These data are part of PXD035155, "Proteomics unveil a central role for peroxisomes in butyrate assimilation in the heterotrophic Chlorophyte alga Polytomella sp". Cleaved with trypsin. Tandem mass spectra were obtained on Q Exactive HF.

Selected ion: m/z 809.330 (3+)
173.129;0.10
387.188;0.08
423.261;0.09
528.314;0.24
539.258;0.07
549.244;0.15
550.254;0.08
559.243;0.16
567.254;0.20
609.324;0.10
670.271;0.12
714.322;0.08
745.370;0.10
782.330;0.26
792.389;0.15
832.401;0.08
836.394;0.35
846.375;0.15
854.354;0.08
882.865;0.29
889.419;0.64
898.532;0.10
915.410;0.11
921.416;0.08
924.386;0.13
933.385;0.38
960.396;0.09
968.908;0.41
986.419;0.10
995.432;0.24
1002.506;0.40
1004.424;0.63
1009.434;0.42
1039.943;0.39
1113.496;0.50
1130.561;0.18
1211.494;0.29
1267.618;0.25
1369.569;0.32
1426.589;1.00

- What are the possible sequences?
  {"C[Carbamidomethyl]M[Oxidation]EC[Carbamidomethyl]GTPFC[Carbamidomethyl]HQIGSGC[Carbamidomethyl]PLGNK": "secure, 99%"}

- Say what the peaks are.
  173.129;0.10 [unknown]
387.188;0.08 [unknown]
423.261;0.09 [unknown]
528.314;0.24 [y5]
539.258;0.07 [unknown]
549.244;0.15 [unknown]
550.254;0.08 [unknown]
559.243;0.16 [unknown]
567.254;0.20 [unknown]
609.324;0.10 [unknown]
670.271;0.12 [unknown]
714.322;0.08 [y13++]
745.370;0.10 [y7]
782.330;0.26 [unknown]
792.389;0.15 [unknown]
832.401;0.08 [y8]
836.394;0.35 [y15++]
846.375;0.15 [unknown]
854.354;0.08 [unknown]
882.865;0.29 [unknown]
889.419;0.64 [y9]
898.532;0.10 [unknown]
915.410;0.11 [y17++]
921.416;0.08 [unknown]
924.386;0.13 [unknown]
933.385;0.38 [unknown]
960.396;0.09 [unknown]
968.908;0.41 [unknown]
986.419;0.10 [y18-H2O++]
995.432;0.24 [y18++]
1002.506;0.40 [y10]
1004.424;0.63 [unknown]
1009.434;0.42 [unknown]
1039.943;0.39 [unknown]
1113.496;0.50 [unknown]
1130.561;0.18 [y11]
1211.494;0.29 [unknown]
1267.618;0.25 [y12]
1369.569;0.32 [unknown]
1426.589;1.00 [unknown]

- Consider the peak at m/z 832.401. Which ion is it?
  m/z 832.401 represents y8, namely the last 8 residues (SGCPLGNK), charge 1+.

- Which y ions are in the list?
  y5, y7, y8, y9, y10, y11, y12, y13, y15, y17 and y18.

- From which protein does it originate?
  Glutamate synthase (PPAR00522_LOCUS19646, A0A7S0VFS1, Polytomella parva), residues 85 to 105 (other genes whose proteins hold it: 1).